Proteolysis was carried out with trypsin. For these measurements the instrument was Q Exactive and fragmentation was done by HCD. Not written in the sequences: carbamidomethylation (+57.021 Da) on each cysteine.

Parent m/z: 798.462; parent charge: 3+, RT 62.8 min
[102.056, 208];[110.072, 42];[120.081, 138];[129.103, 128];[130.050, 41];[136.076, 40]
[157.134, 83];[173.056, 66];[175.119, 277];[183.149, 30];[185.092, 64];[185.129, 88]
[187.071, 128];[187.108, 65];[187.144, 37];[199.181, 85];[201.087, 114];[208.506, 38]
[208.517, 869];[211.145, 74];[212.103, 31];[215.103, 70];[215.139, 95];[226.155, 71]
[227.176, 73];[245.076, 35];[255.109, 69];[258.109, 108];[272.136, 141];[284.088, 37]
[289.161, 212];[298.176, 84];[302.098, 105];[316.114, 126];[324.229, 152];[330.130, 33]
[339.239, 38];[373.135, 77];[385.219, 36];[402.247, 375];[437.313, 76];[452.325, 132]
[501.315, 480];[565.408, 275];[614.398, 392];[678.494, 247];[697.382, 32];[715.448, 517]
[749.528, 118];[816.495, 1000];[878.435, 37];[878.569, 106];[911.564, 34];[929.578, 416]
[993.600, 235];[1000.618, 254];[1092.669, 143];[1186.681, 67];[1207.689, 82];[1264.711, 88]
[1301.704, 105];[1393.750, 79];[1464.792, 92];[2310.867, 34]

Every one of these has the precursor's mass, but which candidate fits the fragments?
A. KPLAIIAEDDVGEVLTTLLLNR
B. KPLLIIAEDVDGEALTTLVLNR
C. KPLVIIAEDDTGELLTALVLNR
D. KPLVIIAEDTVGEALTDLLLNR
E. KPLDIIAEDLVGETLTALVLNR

Answer: B
Matched b and y fragment ions: 5 for A, 25 for B, 7 for C, 5 for D and 13 for E.

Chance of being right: 99%
Annotated peaks:
102.06 imm. E
157.13 int IA-CO
173.06 int DG
175.12 y1
183.15 int PL-CO
185.13 int IA
187.07 int GE
187.11 int DV-CO
187.14 int LT-CO
199.18 int LL-CO
201.09 int AE
211.15 int PL
215.10 int DV
215.14 int LT
226.16 b2
227.18 int LL
245.08 int ED
258.11 int GEA
272.14 y2-NH3
284.09 int DGE-H2O
289.16 y2
302.10 int DGE
316.11 int AED
324.23 int PLL
330.13 int DVD
339.24 b3
373.14 int DGEA
385.22 y3-NH3
402.25 y3
437.31 int PLLI
452.33 b4
501.32 y4
565.41 b5
614.40 y5
678.49 b6
697.38 b13 2+
715.45 y6
749.53 b7
816.50 y7
878.57 b8
911.56 y8-H2O
929.58 y8
993.60 b9
1000.62 y9
1092.67 b10
1186.68 y11
1207.69 b11
1264.71 b12
1301.70 y12
1393.75 b13
1464.79 b14